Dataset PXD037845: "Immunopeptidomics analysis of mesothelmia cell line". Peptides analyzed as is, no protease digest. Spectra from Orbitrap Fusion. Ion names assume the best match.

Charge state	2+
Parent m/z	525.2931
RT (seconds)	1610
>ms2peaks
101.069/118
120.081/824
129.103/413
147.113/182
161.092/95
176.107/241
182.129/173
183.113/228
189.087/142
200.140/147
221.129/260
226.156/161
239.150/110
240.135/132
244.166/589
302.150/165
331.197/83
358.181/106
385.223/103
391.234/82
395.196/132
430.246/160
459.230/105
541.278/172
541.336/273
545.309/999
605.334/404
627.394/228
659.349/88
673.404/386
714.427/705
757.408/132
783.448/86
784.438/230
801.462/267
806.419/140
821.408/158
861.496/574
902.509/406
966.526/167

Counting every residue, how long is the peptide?
A total of 9 residues.

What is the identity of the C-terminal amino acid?
The residue is lysine (K).

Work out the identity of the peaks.
545.309: y5
120.081: F immonium
244.166: y2
129.103: y1-H2O
902.509: y8
673.404: y6
801.462: y7
221.129: a2
784.438: y7-NH3
147.113: y1
302.150: internal PGF
226.156: y2-H2O
430.246: y4-H2O
806.419: b7
395.196: b7-NH3(2+)
659.349: b6
391.234: y3

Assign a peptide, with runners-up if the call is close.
{"FTQKPGFPK": 0.99}

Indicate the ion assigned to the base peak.
The peak at m/z 545.309 belongs to y5, i.e. the last 5 residues (PGFPK), charge 1+.

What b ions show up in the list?
b6 and b7.

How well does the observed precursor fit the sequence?
We calculate m/z 525.2926, so the error is +1.0 ppm.

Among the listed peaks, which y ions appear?
y1, y2, y3, y5, y6, y7 and y8.